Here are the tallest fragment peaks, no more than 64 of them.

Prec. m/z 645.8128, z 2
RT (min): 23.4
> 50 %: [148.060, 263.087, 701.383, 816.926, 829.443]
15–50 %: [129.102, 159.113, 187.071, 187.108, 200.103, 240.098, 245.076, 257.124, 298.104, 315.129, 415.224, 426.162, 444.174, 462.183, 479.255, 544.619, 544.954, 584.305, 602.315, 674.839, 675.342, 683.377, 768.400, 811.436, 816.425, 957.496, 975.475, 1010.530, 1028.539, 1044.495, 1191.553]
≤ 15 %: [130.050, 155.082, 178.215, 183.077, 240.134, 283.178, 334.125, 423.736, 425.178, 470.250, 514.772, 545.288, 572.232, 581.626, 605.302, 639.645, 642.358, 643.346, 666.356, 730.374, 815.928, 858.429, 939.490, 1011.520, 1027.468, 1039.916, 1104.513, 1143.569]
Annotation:
263.087	y(2)
829.443	b(8)
701.383	b(7)
148.060	y(1)
415.224	b(8)(2+)
245.076	y(2)-18
602.315	b(6)
683.377	b(7)-18
957.496	b(9)
1028.539	b(10)
479.255	b(9)(2+)
1010.530	b(10)-18
187.071	int(AD)
159.113	a(2)
462.183	y(4)
187.108	b(2)
444.174	y(4)-18
1191.553	y(11)
257.124	int(QQ)
200.103	int(QA)
315.129	int(QAD)
811.436	b(8)-18
584.305	b(6)-18
975.475	y(9)
1011.520	b(10)-17
572.232	y(5)-18
334.125	y(3)
1143.569	b(11)
514.772	b(10)(2+)
1104.513	y(10)
939.490	b(9)-18
470.250	b(9)-18(2+)
130.050	y(1)-18
Sequence: VSEKGTVQQADE - high
Matched intensity: 61%; Bond coverage: 9 of 11; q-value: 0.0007; Protein match: Large ribosomal subunit protein uL6 (RPL9, P32969); Location: 181-192; Neutral mass: 1289.611 Da

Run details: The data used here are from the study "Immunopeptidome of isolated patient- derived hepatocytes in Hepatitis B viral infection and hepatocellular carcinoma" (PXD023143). Sample species: Homo sapiens. Recorded for this sample: extract: HLA-I bound peptides (immunoprecipitation). The peptides under study were measured in the absence of a protease digestion step. The instrument in this experiment was Orbitrap Fusion Lumos; ions were fragmented by HCD.